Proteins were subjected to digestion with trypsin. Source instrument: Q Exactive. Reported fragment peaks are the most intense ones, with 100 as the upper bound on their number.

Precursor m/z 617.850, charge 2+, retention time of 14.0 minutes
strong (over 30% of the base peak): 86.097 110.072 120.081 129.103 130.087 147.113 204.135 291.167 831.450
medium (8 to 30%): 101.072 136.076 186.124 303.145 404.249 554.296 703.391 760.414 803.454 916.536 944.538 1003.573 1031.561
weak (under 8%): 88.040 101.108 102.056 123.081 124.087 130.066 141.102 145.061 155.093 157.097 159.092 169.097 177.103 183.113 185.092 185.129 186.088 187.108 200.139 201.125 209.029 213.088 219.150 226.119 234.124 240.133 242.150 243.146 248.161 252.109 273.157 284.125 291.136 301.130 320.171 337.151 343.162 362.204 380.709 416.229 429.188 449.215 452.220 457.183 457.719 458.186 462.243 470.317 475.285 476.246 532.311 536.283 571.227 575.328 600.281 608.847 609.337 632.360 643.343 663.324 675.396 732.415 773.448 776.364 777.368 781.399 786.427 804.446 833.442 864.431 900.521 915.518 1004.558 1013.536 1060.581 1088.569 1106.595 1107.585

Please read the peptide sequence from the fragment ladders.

The 2+ precursor ion, m/z 617.850, has neutral mass 1233.685 Da.

Here is the y series, read from the C-terminus and starting from water plus a proton (19.018):
y1 147.113: +128.095 = K
y2 204.135: +57.022 = G
y3 291.167: +87.032 = S
y4 404.249: +113.082 = L/I
y5 475.285: +71.036 = A
y6 532.311: +57.026 = G
y8 773.448: +241.137 = tentatively L/I + Q, order unknown
y10 915.518: +142.070 = a gap consistent with A + A
Remaining mass between the last y ion and MH+: 319.17 = tentatively R + Y, order unknown

b ladder, starting at 1.007 for a proton, read from the N-terminus:
b2 320.171: +319.164 = tentatively R + Y, order unknown
b4 462.243: +142.072 = a gap consistent with A + A
b5 575.328: +113.085 = L/I
b6 703.391: +128.063 = Q
b7 760.414: +57.023 = G
b8 831.450: +71.036 = A
b9 944.538: +113.088 = L/I
b10 1031.561: +87.023 = S
b11 1088.569: +57.008 = G
From the final b ion to the whole peptide (MH+ minus water): 128.11 = K

The steps fix [319.164][142.072]LQGALSGK, where a mass stands for residues that they leave open. L = Leu or Ile.

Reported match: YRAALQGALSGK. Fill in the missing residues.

The gap of 319.164 is YR, calculated 319.164.
The gap of 142.072 is AA, calculated 142.074.
Peptide mass: 1233.683 Da (calculated).

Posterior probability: 99%
Peak identities:
147.113	y1
204.135	y2
291.167	y3
404.249	y4
475.285	y5
532.311	y6
773.448	y8
915.518	y10
320.171	b2
462.243	b4
575.328	b5
703.391	b6
760.414	b7
380.709	b7^2
831.450	b8
416.229	b8^2
944.538	b9
1031.561	b10
1088.569	b11
129.103	y1-H2O
130.087	y1-NH3
186.124	y2-H2O
187.108	y2-NH3
273.157	y3-H2O
643.343	y7-NH3
303.145	b2-NH3
1013.536	b10-H2O
536.283	b11-NH3^2
675.396	a6
732.415	a7
803.454	a8
916.536	a9
1003.573	a10
608.847	p-H2O^2
609.337	p-NH3^2
145.061	int SG
183.113	int LS-H2O
185.129	int AL
186.088	int QG
201.125	int LS
242.150	int LQ
86.097	imm(L/I)
101.072	imm(Q)
101.108	imm(K)
136.076	imm(Y)